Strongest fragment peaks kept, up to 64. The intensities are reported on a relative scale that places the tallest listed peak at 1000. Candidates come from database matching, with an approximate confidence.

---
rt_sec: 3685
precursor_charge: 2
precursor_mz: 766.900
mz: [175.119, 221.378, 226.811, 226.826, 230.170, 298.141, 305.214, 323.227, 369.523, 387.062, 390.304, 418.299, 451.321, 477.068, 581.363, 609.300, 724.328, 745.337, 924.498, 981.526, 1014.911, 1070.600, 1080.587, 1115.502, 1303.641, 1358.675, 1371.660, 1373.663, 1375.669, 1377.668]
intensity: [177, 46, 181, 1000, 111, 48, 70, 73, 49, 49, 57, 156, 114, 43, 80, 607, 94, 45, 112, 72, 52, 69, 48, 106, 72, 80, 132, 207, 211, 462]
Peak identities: 175.119 is y1, 609.300 is y5, 724.328 is y6, 1115.502 is y9, 418.299 is b1, 581.363 is b2, 924.498 is b5, 981.526 is b6, 1080.587 is b7, 1358.675 is b9, 390.304 is a1, 305.214 is whole tag
ID: (+304.21)-LYVQ(+0.98)DGVYDR (prob. 98%)
PTMs: a TMTpro tag on the N-terminus and deamidation on Q4 | Formula: C63[13C]7H106N14[15N]2O22 | Calculated mass: 1531.7843 Da | Backbone bonds with an ion: 7 of 9 | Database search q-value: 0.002

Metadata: Cleavage enzyme: trypsin. Instrument used: Orbitrap Fusion Lumos.